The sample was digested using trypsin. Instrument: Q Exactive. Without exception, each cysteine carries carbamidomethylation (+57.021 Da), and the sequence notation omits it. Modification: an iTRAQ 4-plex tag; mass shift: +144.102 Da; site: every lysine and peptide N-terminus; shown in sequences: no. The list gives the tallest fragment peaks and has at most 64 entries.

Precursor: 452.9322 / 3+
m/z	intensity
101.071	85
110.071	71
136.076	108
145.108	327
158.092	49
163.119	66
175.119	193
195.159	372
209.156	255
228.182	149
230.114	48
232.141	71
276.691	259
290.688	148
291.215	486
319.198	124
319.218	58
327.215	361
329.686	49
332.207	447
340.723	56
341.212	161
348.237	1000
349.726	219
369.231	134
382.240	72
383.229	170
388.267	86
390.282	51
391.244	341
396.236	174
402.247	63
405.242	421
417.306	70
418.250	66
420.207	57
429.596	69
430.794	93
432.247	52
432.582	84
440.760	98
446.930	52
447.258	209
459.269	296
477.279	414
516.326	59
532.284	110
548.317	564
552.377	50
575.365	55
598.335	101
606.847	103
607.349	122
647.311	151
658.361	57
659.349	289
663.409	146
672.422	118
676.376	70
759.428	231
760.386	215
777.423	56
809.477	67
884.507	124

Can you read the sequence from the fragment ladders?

Neutral precursor mass: 1355.775 Da, from m/z 452.9322 at charge 3+.

y ladder as read from the C-terminus, with water plus a proton (19.018) as the base:
y1 291.215: +272.197 = K(+144.10)
y2 348.237: +57.022 = G
y3 477.279: +129.042 = E
y4 548.317: +71.038 = A
y5 676.376: +128.059 = Q
y6 777.423: +101.047 = T
The whole peptide (MH+) lies 579.36 above the last y ion, matching perhaps K(+144.10) + Y, after taking off the terminal +144.10 (order unknown)

The b-ion series, read from the N-terminus, with a start of 1.007 (one proton):
b1 417.306: +416.299 = K(+144.10) with the terminal +144.10
b ion 809.477: +392.171 = an open gap

Between the cleavages of b 417.306 and y 777.423, by the precursor mass: 163.06 = Y

For the matched peptide, KYTQAEGK, the calculated mass is 1355.777 Da.

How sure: 0.99
What each peak is: imm(Q) 101.071, imm(Y) 136.076, cleaved tag 145.108, b1^2 209.156, int TQ 230.114, b2^2 290.688, y1 291.215, y5-18^2 329.686, b3-18^2 332.207, b3^2 341.212, y2 348.237, b4-18^2 396.236, b4^2 405.242, b1 417.306, b5-17^2 432.247, b5^2 440.760, precursor-18^3 446.930, precursor-17^3 447.258, y3-18 459.269, y3 477.279, y4 548.317, a2 552.377, y5-18 658.361, y5-17 659.349, b3-18 663.409, y5 676.376, y6 777.423, b4 809.477